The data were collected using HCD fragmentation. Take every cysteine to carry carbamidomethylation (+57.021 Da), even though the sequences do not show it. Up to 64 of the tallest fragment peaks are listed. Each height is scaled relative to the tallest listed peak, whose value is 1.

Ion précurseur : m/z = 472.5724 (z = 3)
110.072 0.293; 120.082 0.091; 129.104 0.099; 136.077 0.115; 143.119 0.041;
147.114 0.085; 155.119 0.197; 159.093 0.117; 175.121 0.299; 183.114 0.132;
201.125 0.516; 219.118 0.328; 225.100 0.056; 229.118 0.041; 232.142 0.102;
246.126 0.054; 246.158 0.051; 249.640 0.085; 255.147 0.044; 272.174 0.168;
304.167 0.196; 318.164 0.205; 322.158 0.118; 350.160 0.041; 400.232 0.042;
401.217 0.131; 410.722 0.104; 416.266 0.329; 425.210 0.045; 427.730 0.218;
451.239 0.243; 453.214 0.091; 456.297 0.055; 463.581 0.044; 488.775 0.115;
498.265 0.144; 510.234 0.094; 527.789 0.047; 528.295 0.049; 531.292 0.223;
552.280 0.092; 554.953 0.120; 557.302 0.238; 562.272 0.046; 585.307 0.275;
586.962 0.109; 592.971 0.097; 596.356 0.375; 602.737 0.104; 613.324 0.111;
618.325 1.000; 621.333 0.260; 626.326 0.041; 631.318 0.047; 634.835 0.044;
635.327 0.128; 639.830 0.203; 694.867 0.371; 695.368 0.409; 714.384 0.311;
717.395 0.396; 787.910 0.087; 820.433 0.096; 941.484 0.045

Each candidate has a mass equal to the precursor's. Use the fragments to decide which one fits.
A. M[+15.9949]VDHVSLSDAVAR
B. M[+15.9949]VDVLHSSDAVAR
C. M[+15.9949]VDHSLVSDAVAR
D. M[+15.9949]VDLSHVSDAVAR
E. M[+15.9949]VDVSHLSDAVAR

Chosen: D (M[+15.9949]VDLSHVSDAVAR). How many b and y ions match? 8 for A, 8 for B, 10 for C, 12 for D and 8 for E.

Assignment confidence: 99%
Fragment matches: 175.121 -> y1; 246.158 -> y2; 416.266 -> y4; 531.292 -> y5; 618.325 -> y6; 717.395 -> y7; 427.730 -> y8++; 941.484 -> y9; 527.789 -> y10++; 585.307 -> y11++; 634.835 -> y12++; 350.160 -> b6++; 626.326 -> y12-NH3++; 183.114 -> b2-CH4SO; 219.118 -> a2; 451.239 -> p-CH4SO+++; 453.214 -> DLSH internal; 110.072 -> imm(H); 528.295 -> y10++ 13C